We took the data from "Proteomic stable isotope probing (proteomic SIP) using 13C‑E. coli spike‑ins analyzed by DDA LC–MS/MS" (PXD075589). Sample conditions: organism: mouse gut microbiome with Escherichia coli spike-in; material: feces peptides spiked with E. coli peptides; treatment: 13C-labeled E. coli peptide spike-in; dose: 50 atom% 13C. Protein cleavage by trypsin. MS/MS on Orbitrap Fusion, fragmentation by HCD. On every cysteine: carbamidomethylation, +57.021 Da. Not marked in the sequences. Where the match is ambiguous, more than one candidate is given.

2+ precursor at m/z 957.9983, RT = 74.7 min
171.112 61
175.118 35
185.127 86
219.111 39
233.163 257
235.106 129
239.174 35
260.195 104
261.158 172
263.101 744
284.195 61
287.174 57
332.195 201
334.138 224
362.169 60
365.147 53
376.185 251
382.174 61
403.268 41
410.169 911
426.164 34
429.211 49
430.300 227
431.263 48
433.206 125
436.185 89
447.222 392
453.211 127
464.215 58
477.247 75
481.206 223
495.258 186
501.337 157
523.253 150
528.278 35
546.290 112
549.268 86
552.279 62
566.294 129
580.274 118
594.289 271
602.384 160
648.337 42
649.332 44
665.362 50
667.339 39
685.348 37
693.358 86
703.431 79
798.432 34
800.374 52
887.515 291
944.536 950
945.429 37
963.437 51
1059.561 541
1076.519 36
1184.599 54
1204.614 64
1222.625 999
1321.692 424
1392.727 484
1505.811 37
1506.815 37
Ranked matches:
1. FDFIAVYDGPSTTAGLLK [0.99]
Chemical formula: C90H135N19O27
Calculated mass: 1913.9775 Da
Matched intensity: 80%
Cleavages seen: 13 of 17
Observed mass: 1913.982 Da
Assignments: 171.11 [internal AV], 185.13 [internal IA], 233.16 [internal FI-CO], 235.11 [a(2)], 260.20 [y(2)], 261.16 [internal FI], 263.10 [b(2)], 284.20 [internal IAV], 332.20 [internal FIA], 376.19 [internal DFI], 382.17 [a(3)], 410.17 [b(3)], 430.30 [y(4)], 431.26 [internal FIAV], 447.22 [internal DFIA], 495.26 [a(4)], 501.34 [y(5)], 523.25 [b(4)], 566.29 [a(5)], 594.29 [b(5)], 602.38 [y(6)], 665.36 [a(6)], 693.36 [b(6)], 703.43 [y(7)], 887.52 [y(9)], 944.54 [y(10)], 1059.56 [y(11)], 1204.61 [y(12)-H2O], 1222.63 [y(12)], 1321.69 [y(13)], 1392.73 [y(14)], 1505.81 [y(15)], 1506.82 [y(15) isotope]